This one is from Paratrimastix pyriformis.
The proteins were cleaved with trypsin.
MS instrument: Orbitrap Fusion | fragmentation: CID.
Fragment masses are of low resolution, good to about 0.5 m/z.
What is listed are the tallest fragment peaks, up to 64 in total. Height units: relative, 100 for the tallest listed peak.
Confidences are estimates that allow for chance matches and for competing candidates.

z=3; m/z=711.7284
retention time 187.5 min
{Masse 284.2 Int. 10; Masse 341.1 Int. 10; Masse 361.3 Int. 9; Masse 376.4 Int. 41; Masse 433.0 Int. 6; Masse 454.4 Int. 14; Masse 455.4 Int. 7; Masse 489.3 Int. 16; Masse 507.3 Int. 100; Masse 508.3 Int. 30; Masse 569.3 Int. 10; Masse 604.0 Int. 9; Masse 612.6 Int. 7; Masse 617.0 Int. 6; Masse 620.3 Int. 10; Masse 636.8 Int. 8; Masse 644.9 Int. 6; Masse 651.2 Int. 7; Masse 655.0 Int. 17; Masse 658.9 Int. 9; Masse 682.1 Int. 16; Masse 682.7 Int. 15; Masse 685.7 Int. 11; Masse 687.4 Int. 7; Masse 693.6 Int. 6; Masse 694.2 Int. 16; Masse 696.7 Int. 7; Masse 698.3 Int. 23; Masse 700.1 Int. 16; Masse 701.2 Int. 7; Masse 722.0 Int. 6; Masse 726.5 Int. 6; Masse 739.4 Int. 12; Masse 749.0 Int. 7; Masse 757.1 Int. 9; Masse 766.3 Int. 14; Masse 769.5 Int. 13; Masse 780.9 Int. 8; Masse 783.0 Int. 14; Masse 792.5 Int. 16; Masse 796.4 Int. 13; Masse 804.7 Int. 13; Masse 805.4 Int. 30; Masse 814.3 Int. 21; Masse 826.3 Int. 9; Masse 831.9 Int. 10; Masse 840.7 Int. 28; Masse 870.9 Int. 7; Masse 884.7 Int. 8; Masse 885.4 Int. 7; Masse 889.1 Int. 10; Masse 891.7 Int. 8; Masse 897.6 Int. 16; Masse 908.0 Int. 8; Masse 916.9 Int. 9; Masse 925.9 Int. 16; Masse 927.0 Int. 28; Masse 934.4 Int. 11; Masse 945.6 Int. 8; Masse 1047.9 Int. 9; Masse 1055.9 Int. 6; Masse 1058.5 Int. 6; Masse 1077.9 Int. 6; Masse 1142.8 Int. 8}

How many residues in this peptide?
19 amino acid residues.

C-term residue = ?
Lysine, i.e. K.

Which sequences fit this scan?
{"[Acetyl]-AAVGIDLGSEVSTVATLMK[TMT6plex]": "99%"}

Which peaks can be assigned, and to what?
| m/z | ion |
|---|---|
| 376.4 | y1 |
| 507.3 | y2 |
| 620.3 | y3 |
| 792.5 | y5 |
| 891.7 | y6 |
| 726.5 | y12(2+) |
| 783.0 | y13(2+) |
| 840.7 | y14(2+) |
| 925.9 | y16(2+) |
| 284.2 | b3 |
| 341.1 | b4 |
| 454.4 | b5 |
| 569.3 | b6 |
| 739.4 | b8 |
| 826.3 | b9 |
| 814.3 | b17(2+) |
| 489.3 | y2-H2O |
| 805.4 | b17-H2O(2+) |
| 508.3 | y2 M+1 |